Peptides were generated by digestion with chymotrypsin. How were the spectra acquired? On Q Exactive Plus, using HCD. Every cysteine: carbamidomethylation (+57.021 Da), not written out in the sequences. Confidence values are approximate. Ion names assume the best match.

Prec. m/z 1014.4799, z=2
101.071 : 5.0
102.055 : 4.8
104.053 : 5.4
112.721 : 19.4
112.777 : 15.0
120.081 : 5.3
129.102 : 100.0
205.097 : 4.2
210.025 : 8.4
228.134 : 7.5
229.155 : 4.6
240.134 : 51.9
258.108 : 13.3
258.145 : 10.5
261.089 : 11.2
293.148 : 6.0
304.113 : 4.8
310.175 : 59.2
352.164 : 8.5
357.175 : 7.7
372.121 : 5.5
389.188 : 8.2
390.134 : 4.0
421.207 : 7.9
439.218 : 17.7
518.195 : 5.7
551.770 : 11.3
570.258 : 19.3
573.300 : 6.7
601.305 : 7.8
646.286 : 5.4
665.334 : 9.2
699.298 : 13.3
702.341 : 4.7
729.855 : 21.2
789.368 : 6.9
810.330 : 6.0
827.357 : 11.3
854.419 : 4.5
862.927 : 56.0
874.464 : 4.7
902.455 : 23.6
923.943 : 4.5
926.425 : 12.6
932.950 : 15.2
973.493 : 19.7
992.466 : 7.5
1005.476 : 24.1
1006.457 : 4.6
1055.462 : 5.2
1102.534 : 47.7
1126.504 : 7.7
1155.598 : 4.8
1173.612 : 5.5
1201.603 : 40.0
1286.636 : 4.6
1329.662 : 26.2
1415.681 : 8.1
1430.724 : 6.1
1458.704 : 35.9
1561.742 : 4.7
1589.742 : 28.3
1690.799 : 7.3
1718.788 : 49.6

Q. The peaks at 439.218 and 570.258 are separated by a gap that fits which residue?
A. The spacing of 131.040 matches methionine (M), whose residue mass is 131.040.

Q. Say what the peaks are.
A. imm Q = 101.071, imm E = 102.055, imm M = 104.053, internal VQ = 228.134, internal EK-H2O = 240.134, internal QE = 258.108, internal EK = 258.145, internal EM = 261.089, y2-NH3 = 293.148, b3 = 304.113, y2 = 310.175, internal EVQ = 357.175, internal EME-H2O = 372.121, internal EME = 390.134, y3-H2O = 421.207, y3 = 439.218, b10 2+ = 551.770, y4 = 570.258, b5 = 573.300, b11 2+ = 601.305, b12 2+ = 665.334, y5 = 699.298, b6 = 702.341, b13 2+ = 729.855, b7 = 789.368, y6-NH3 = 810.330, y6 = 827.357, y14-NH3 2+ = 854.419, y14 2+ = 862.927, a8 = 874.464, b8 = 902.455, b16 2+ = 923.943, y7 = 926.425, b9 = 973.493, parent-H2O 2+ = 1005.476, y8 = 1055.462, b10 = 1102.534, y9 = 1126.504, a11 = 1173.612, b11 = 1201.603, b12 = 1329.662, b13 = 1458.704, a14 = 1561.742, b14 = 1589.742, a15 = 1690.799, b15 = 1718.788

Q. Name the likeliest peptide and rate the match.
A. TSDLRESIAEVQEMEKY, firm

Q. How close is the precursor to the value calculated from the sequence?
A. The m/z calculates to 1014.4831, so the error is -3.2 ppm.

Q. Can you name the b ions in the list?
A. b3, b5, b6, b7, b8, b9, b10, b11, b12, b13, b14, b15 and b16.